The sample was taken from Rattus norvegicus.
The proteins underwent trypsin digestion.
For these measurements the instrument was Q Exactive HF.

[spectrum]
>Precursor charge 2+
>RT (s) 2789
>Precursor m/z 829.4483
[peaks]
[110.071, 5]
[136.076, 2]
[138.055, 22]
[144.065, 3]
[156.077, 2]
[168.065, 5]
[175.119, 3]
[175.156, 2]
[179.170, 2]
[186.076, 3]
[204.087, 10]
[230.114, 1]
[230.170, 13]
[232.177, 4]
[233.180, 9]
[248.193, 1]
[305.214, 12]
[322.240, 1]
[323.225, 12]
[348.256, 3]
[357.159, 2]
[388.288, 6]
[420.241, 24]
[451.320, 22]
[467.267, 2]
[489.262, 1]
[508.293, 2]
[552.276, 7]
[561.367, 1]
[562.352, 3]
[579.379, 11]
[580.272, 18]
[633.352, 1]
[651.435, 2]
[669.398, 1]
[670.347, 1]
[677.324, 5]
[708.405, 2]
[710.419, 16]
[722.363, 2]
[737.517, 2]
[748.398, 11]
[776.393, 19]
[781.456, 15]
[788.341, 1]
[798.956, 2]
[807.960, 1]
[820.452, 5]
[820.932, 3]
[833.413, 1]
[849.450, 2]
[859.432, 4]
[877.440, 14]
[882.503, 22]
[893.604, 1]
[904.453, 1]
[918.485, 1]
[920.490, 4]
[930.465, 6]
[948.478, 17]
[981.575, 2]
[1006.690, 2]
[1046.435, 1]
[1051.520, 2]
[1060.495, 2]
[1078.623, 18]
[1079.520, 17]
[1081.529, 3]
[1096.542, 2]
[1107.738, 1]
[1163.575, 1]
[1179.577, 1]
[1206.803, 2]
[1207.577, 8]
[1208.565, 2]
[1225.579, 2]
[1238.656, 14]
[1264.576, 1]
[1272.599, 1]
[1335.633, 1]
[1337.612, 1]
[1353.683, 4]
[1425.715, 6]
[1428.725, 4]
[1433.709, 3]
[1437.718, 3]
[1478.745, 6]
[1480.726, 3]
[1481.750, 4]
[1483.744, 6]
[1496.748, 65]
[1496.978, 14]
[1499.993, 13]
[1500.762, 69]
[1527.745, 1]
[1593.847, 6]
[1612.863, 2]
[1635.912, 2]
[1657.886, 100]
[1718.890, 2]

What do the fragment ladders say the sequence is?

Converting the precursor at m/z 829.4483 (2+) to neutral mass gives 1656.882 Da.

y fragments, read from the C-terminus, starting with one water and one proton (19.018):
y1 451.320: +432.302 = K(+304.21)
y2 579.379: +128.059 = Q
y3 710.419: +131.040 = M
y4 781.456: +71.037 = A
y5 882.503: +101.047 = T
y6 981.575: +99.072 = V
y7 1078.623: +97.048 = P
y8 1238.656: +160.033 = C(+57.02)
Interval from the last y ion to the full peptide (MH+): 419.23 = D with the terminal +304.21

Starting from a proton (1.007), the b series reads from the N-terminus:
b1 420.241: +419.234 = D with the terminal +304.21
b2 580.272: +160.031 = C(+57.02)
b3 677.324: +97.052 = P
b4 776.393: +99.069 = V
b5 877.440: +101.047 = T
b6 948.478: +71.038 = A
b7 1079.520: +131.042 = M
b8 1207.577: +128.057 = Q
Last b ion to MH+ minus water: 432.30 = K(+304.21)

Peptide match (+304.21)-DC(+57.02)PVTAMQK(+304.21); calc. mass 1656.882 Da.

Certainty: 99%
Interpreted peaks:
- 451.320: y1
- 579.379: y2
- 710.419: y3
- 781.456: y4
- 882.503: y5
- 981.575: y6
- 1078.623: y7
- 1238.656: y8
- 420.241: b1
- 580.272: b2
- 677.324: b3
- 776.393: b4
- 877.440: b5
- 948.478: b6
- 1079.520: b7
- 1207.577: b8
- 561.367: y2-H2O
- 562.352: y2-NH3
- 859.432: b5-H2O
- 930.465: b6-H2O
- 552.276: a2
- 748.398: a4
- 849.450: a5
- 1051.520: a7
- 1179.577: a8
- 820.932: precursor-NH3²⁺
- 1657.886: precursor
- 357.159: C(+57.02)PV internal
- 305.214: intact tag